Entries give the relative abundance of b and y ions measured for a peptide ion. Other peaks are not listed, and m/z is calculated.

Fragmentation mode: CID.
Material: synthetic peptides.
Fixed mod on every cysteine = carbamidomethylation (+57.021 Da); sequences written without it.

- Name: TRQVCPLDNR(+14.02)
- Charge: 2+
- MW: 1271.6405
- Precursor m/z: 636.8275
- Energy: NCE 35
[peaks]
x=189.135, ab=10, id=y1
x=258.156, ab=30, id=b2
x=303.178, ab=549, id=y2
x=418.204, ab=20, id=y3
x=485.283, ab=10, id=b4
x=586.304, ab=10, id=y9++
x=628.341, ab=290, id=y5
x=645.314, ab=30, id=b5
x=788.372, ab=50, id=y6
x=855.451, ab=20, id=b7
x=887.440, ab=20, id=y7
x=970.477, ab=999, id=b8
x=1015.499, ab=50, id=y8
x=1084.520, ab=20, id=b9

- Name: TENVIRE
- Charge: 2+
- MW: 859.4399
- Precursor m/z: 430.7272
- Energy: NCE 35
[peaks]
x=148.060, ab=50, id=y1
x=231.098, ab=430, id=b2
x=304.162, ab=160, id=y2
x=315.682, ab=10, id=y5++
x=345.140, ab=90, id=b3
x=357.201, ab=160, id=b6++
x=380.203, ab=30, id=y6++
x=417.246, ab=390, id=y3
x=444.209, ab=140, id=b4
x=516.314, ab=130, id=y4
x=557.293, ab=60, id=b5
x=630.357, ab=999, id=y5
x=713.394, ab=140, id=b6

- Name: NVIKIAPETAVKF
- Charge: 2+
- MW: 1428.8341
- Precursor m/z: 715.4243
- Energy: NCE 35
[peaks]
x=214.119, ab=50, id=b2
x=294.181, ab=180, id=y2
x=327.203, ab=130, id=b3
x=393.250, ab=50, id=y3
x=433.261, ab=10, id=b8++
x=455.298, ab=60, id=b4
x=464.287, ab=30, id=y4
x=483.785, ab=70, id=b9++
x=519.303, ab=80, id=b10++
x=552.327, ab=140, id=y10++
x=565.334, ab=140, id=y5
x=568.382, ab=410, id=b5
x=608.869, ab=100, id=y11++
x=632.885, ab=160, id=b12++
x=639.419, ab=539, id=b6
x=658.403, ab=50, id=y12++
x=694.377, ab=60, id=y6
x=736.472, ab=20, id=b7
x=791.430, ab=529, id=y7
x=862.467, ab=609, id=y8
x=865.514, ab=160, id=b8
x=966.562, ab=80, id=b9
x=975.551, ab=659, id=y9
x=1037.599, ab=280, id=b10
x=1103.646, ab=240, id=y10
x=1136.667, ab=999, id=b11
x=1216.730, ab=30, id=y11
x=1264.762, ab=20, id=b12

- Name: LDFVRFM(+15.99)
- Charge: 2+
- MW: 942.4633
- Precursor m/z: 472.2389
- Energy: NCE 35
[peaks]
x=166.053, ab=140, id=y1
x=229.118, ab=420, id=b2
x=313.122, ab=180, id=y2
x=316.182, ab=10, id=b5++
x=358.183, ab=370, id=y5++
x=376.187, ab=230, id=b3
x=389.716, ab=30, id=b6++
x=415.697, ab=30, id=y6++
x=568.291, ab=350, id=y4
x=631.356, ab=170, id=b5
x=715.360, ab=999, id=y5
x=778.425, ab=90, id=b6
x=830.387, ab=110, id=y6